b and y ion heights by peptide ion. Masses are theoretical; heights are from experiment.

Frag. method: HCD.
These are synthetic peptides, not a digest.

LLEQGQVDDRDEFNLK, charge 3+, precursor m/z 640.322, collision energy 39
147.113(100) (y1)
227.175(90) (b2)
260.197(59) (y2)
518.757(30) (y8²⁺)
1151.533(29) (y9)
1036.506(29) (y8)
374.240(28) (y3)
718.344(26) (y12²⁺)
1250.601(26) (y10)
1435.681(25) (y12)
921.479(24) (y7)
521.308(17) (y4)
576.270(17) (y9²⁺)
625.804(14) (y10²⁺)
846.895(14) (y14²⁺)
650.351(12) (y5)
356.218(11) (b3)
773.363(8) (b13²⁺)
782.374(8) (y13²⁺)
461.243(7) (y7²⁺)
903.437(3) (y15²⁺)
689.833(3) (y11²⁺)

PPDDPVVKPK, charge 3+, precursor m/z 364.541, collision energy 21
425.167(100) (b4)
471.329(86) (y4)
522.219(61) (b5)
334.229(58) (y6²⁺)
497.782(51) (y9²⁺)
244.166(41) (y2)
372.261(15) (y3)
621.288(12) (b6)
570.397(9) (y5)
667.450(7) (y6)
236.168(6) (y4²⁺)
147.113(3) (y1)
897.504(3) (y8)
310.140(3) (b3)
782.477(3) (y7)
720.356(3) (b7)
449.256(2) (y8²⁺)
473.256(1) (b9²⁺)
848.451(1) (b8)

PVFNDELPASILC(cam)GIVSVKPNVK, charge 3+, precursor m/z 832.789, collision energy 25
841.487(100) (y16²⁺)
1150.620(49) (y21²⁺)
197.128(37) (b2)
815.393(33) (b7)
771.472(29) (y7)
870.541(27) (y8)
457.277(19) (y4)
1200.677(17) (y11)
898.029(17) (y17²⁺)
1040.646(17) (y10)
573.267(15) (b5)
1020.545(13) (b19²⁺)
962.550(13) (y18²⁺)
344.197(11) (b3)
1020.064(10) (y19²⁺)
1183.599(9) (b11)
657.384(9) (y12²⁺)
600.842(9) (y11²⁺)
435.774(8) (y8²⁺)
585.372(8) (y5)
702.309(7) (b6)
1313.761(6) (y12)
684.440(5) (y6)
147.113(5) (y1)
1296.683(5) (b12)
492.316(4) (y9²⁺)
458.240(4) (b4)

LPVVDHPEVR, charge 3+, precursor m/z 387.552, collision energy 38
500.283(100) (y4)
637.342(65) (y5)
175.119(56) (y1)
274.187(45) (y2)
250.645(29) (y4²⁺)
403.230(24) (y3)
319.174(19) (y5²⁺)
752.369(15) (y6)
426.222(12) (y7²⁺)
851.437(11) (y7)
376.688(11) (y6²⁺)
475.756(8) (y8²⁺)
211.144(8) (b2)
950.505(4) (y8)

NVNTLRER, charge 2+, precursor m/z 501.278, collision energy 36
175.119(100) (y1)
214.119(59) (b2)
788.437(51) (y6)
444.257(37) (y7²⁺)
394.722(29) (y6²⁺)
827.437(29) (b7)
304.162(27) (y2)
674.394(17) (y5)
698.394(16) (b6)
337.701(13) (y5²⁺)
328.162(9) (b3)
573.347(9) (y4)
429.209(8) (b4)
287.177(4) (y4²⁺)
460.263(4) (y3)

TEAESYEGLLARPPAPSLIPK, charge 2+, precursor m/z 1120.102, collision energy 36
244.166(100) (y2)
231.098(31) (b2)
302.135(21) (b3)
1429.889(19) (y14)
147.113(19) (y1)
1320.643(14) (b12)
1146.699(14) (y11)
1259.783(13) (y12)
1558.932(11) (y15)
919.561(10) (y9)
1075.662(7) (y10)
431.177(6) (b4)
357.250(5) (y3)
1721.995(5) (y16)
1809.027(4) (y17)
1882.954(4) (b18)
1372.867(4) (y13)
1585.786(4) (b15)
1996.039(4) (b19)
518.209(4) (b5)
654.419(3) (y6)
681.273(2) (b6)
980.421(2) (b9)
867.337(2) (b8)
1769.870(2) (b17)
822.508(2) (y8)
1093.505(1) (b10)
1164.542(1) (b11)

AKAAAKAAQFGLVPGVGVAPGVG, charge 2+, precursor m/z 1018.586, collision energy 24
329.182(100) (y4)
809.452(95) (y10)
1227.721(93) (b13)
854.499(57) (b19²⁺)
400.219(31) (y5)
981.070(30) (b22²⁺)
1707.990(29) (b19)
818.980(14) (b18²⁺)
1128.652(12) (b12)
1636.953(11) (b18)
1480.863(9) (b16)
740.935(8) (b16²⁺)
958.547(7) (b10)
908.520(7) (y11)
811.478(7) (b9)
931.536(7) (b21²⁺)
769.446(6) (b17²⁺)
556.309(5) (y7)
683.420(4) (b8)
413.251(4) (b5)
903.025(4) (b20²⁺)
541.346(3) (b6)
614.364(3) (b13²⁺)
612.383(3) (b7)
691.401(2) (b15²⁺)
1078.625(2) (y13)
175.108(2) (y2)
1225.694(2) (y14)
1381.795(2) (b15)
232.129(2) (y3)
1015.568(2) (b11)
712.399(1) (y9)
1324.774(1) (b14)
655.377(1) (y8)
342.214(1) (b4)
1021.604(1) (y12)
1537.885(1) (b17)
812.464(1) (y18²⁺)
200.139(1) (b2)
499.287(1) (y6)
1623.922(1) (y18)
1353.753(1) (y15)
564.830(1) (b12²⁺)
271.176(1) (b3)
1424.790(1) (y16)

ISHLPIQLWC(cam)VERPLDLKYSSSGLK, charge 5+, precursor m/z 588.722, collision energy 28
717.714(100) (y18³⁺)
680.019(100) (y17³⁺)
617.993(71) (y16³⁺)
491.782(69) (y9²⁺)
741.378(48) (y7)
548.319(45) (b5)
926.485(37) (y16²⁺)
451.266(37) (b4)
661.403(34) (b6)
395.235(34) (b7²⁺)
760.400(29) (y19³⁺)
789.462(27) (b7)
338.182(25) (b3)
846.470(20) (y15²⁺)
796.936(18) (y14²⁺)
274.663(17) (b5²⁺)
902.546(15) (b8)
578.314(15) (y6)
147.113(15) (y1)
564.649(15) (y15³⁺)
435.240(14) (y8²⁺)
830.446(11) (y21³⁺)
201.123(9) (b2)
331.205(8) (b6²⁺)
732.414(8) (y13²⁺)
1019.525(7) (y17²⁺)
654.364(7) (y12²⁺)
451.777(7) (b8²⁺)
371.193(7) (y7²⁺)
544.816(5) (b9²⁺)
491.282(5) (y5)

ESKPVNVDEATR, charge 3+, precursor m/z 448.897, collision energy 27
591.273(100) (y5)
476.246(56) (y4)
347.204(35) (y3)
690.342(17) (y6)
655.341(14) (b6)
276.167(13) (y2)
175.119(8) (y1)
564.804(4) (y10²⁺)
804.385(4) (y7)
217.082(3) (b2)
608.320(2) (y11²⁺)
500.757(2) (y9²⁺)
296.140(2) (y5²⁺)
328.174(2) (b6²⁺)
541.298(2) (b5)
1000.506(2) (y9)
345.674(2) (y6²⁺)
345.177(1) (b3)
754.409(1) (b7)
869.436(1) (b8)
377.708(1) (b7²⁺)
174.106(1) (y3²⁺)
173.092(1) (b3²⁺)

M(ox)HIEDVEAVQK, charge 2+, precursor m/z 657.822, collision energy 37
285.102(100) (b2)
147.113(73) (y1)
275.171(59) (y2)
941.403(52) (b8)
398.186(42) (b3)
870.366(41) (b7)
917.457(41) (y8)
1030.542(36) (y9)
527.228(28) (b4)
741.324(28) (b6)
445.277(25) (y4)
642.255(21) (b5)
374.240(21) (y3)
673.388(19) (y6)
574.320(14) (y5)

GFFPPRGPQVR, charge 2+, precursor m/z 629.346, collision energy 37
175.119(100) (y1)
453.767(53) (y8²⁺)
205.097(36) (b2)
556.320(20) (y5)
1083.573(20) (b10)
809.474(12) (y7)
906.527(11) (y8)
352.166(11) (b3)
499.299(10) (y4)
702.372(8) (b6)

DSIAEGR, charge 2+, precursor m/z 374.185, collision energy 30
432.220(100) (y4)
545.304(28) (y5)
232.140(26) (y2)
361.183(17) (y3)
175.119(12) (y1)
203.066(10) (b2)
273.156(2) (y5²⁺)
316.150(2) (b3)
632.336(1) (y6)
516.230(1) (b5)